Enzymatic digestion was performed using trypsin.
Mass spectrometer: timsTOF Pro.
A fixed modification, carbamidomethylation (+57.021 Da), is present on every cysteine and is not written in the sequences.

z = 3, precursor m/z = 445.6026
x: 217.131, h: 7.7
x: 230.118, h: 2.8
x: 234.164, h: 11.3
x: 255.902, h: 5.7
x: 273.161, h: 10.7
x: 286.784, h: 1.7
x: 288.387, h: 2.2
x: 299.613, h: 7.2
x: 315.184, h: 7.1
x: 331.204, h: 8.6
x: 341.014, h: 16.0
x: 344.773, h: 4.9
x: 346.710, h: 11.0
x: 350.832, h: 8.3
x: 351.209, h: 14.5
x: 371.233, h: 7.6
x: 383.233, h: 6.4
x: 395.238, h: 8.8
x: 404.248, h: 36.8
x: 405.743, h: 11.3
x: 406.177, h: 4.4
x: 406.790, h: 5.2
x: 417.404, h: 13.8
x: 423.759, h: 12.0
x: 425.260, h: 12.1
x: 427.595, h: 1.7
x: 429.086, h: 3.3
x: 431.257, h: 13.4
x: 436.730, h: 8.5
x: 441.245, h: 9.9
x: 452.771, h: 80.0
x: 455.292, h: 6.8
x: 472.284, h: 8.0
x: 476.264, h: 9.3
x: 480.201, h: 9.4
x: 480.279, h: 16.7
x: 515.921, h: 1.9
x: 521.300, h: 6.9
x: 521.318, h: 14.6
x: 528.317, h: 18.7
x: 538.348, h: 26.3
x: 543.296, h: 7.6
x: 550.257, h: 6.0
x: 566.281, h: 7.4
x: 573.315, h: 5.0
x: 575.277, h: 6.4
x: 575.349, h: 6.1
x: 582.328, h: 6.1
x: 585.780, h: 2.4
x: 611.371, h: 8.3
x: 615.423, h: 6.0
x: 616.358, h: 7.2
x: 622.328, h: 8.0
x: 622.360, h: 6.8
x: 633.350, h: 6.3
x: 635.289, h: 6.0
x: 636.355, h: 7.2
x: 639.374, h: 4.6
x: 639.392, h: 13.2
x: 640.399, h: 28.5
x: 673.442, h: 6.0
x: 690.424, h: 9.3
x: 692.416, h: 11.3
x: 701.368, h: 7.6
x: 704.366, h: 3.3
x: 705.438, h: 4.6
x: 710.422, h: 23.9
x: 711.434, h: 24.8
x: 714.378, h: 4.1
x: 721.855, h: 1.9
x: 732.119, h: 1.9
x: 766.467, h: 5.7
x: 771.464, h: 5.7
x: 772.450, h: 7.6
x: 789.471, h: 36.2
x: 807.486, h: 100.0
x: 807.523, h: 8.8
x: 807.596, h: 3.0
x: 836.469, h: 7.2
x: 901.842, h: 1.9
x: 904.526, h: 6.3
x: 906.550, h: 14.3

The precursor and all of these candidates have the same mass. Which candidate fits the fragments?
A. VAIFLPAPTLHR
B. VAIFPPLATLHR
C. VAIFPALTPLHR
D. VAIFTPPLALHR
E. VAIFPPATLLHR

E (VAIFPPATLLHR). Match counts for b and y ions: 4 for A, 8 for B, 7 for C, 4 for D and 10 for E.

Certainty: confident
Peak annotations: 425.260 [y3+ +LHR]; 538.348 [y4+ +L]; 639.392 [y5+ +T]; 710.422 [y6+ +A]; 807.486 [y7+ +P]; 404.248 [y7++]; 904.526 [y8+ +P]; 452.771 [y8++]; 431.257 [b4+]; 528.317 [b5+ +P]; 521.318 [y4-NH3+]; 622.360 [y5-NH3+]; 692.416 [y6-H2O+]; 346.710 [y6-H2O++]; 789.471 [y7-H2O+]; 395.238 [y7-H2O++]; 480.279 [internal-PPATL]